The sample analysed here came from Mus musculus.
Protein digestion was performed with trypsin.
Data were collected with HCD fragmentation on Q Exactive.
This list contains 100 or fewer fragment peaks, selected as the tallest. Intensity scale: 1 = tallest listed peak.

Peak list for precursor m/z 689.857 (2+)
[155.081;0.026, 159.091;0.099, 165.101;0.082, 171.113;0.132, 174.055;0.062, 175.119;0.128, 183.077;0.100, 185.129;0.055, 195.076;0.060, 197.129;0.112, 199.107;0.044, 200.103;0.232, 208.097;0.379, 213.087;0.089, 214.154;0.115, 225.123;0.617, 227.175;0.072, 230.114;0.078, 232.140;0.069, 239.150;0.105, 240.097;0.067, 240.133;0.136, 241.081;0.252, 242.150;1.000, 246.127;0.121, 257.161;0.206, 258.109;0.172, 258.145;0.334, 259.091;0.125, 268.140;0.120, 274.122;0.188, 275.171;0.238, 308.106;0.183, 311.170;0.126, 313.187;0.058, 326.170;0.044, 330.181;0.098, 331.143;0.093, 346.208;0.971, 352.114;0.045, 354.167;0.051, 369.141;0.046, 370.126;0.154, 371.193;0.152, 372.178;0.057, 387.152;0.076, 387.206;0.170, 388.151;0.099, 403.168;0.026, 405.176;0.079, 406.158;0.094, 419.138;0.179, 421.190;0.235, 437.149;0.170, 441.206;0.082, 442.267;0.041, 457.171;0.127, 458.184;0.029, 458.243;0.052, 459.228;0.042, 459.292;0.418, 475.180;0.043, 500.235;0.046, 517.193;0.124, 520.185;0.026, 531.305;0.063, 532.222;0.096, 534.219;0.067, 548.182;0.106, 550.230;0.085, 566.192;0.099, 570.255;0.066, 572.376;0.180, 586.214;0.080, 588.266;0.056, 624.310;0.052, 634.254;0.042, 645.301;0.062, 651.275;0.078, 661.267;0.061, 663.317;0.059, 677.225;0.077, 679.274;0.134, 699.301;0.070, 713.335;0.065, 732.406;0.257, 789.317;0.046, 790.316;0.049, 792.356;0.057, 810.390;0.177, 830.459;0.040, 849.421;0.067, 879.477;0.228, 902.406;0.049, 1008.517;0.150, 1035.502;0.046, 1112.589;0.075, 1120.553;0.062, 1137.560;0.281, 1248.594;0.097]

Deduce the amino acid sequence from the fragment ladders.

The precursor's neutral mass is 1377.699 Da, given m/z 689.857 and charge 2+.

Series: y; read from: C-terminus; start: water plus a proton (19.018):
y2 275.171: +256.153 = a gap that may be K + Q (this step gives no order)
y3 346.208: +71.037 = A
y4 459.292: +113.084 = L/I
y5 572.376: +113.084 = L/I
y6 732.406: +160.030 = C(+57.02)
y7 879.477: +147.071 = F
y8 1008.517: +129.040 = E
y9 1137.560: +129.043 = E
The whole peptide (MH+) lies 241.15 above the last y ion, matching a gap that may be L/I + Q (this step gives no order)

b series (read from the N-terminus; start 1.007, a proton):
b2 242.150: +241.143 = a gap that may be L/I + Q (this step gives no order)
b3 371.193: +129.043 = E
b4 500.235: +129.042 = E

Reading, N- to C-terminus: (241.143 Da)EEFC(+57.02)LLA(256.153 Da) (unresolved stretches are given as masses). Mass does not tell L from I, so L stands for either.

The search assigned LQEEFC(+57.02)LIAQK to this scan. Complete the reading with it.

241.143 = LQ (calculated 241.143)
256.153 = QK (calculated 256.154)
Calculated mass 1377.696 Da; observed 1377.699 Da.

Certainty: very high, 99%
Identified fragments:
m/z 185.129: int(IA)
m/z 200.103: int(AQ)
m/z 214.154: a2
m/z 225.123: b2-NH3
m/z 227.175: int(LI)
m/z 230.114: int(QE-CO)
m/z 240.097: int(QE-H2O)
m/z 241.081: int(EE-H2O)
m/z 242.150: b2
m/z 246.127: int(C(+57.02)L-CO)
m/z 257.161: y2-H2O
m/z 258.109: int(QE)
m/z 258.145: y2-NH3
m/z 259.091: int(EE)
m/z 274.122: int(C(+57.02)L)
m/z 275.171: y2
m/z 308.106: int(FC(+57.02))
m/z 313.187: int(IAQ)
m/z 346.208: y3
m/z 354.167: b3-NH3
m/z 369.141: int(QEE-H2O)
m/z 371.193: b3
m/z 387.152: int(QEE)
m/z 387.206: int(C(+57.02)LI)
m/z 388.151: int(EEF-H2O)
m/z 406.158: int(EEF)
m/z 419.138: int(EFC(+57.02)-H2O)
m/z 421.190: int(FC(+57.02)L)
m/z 437.149: int(EFC(+57.02))
m/z 442.267: y4-NH3
m/z 458.243: int(C(+57.02)LIA)
m/z 459.292: y4
m/z 500.235: b4
m/z 534.219: int(QEEF)
m/z 550.230: int(EFC(+57.02)L)
m/z 566.192: int(EEFC(+57.02))
m/z 572.376: y5
m/z 624.310: y10-H2O++
m/z 732.406: y6
m/z 789.317: b6-H2O
m/z 879.477: y7
m/z 902.406: b7-H2O
m/z 1008.517: y8
m/z 1137.560: y9
m/z 1248.594: y10-NH3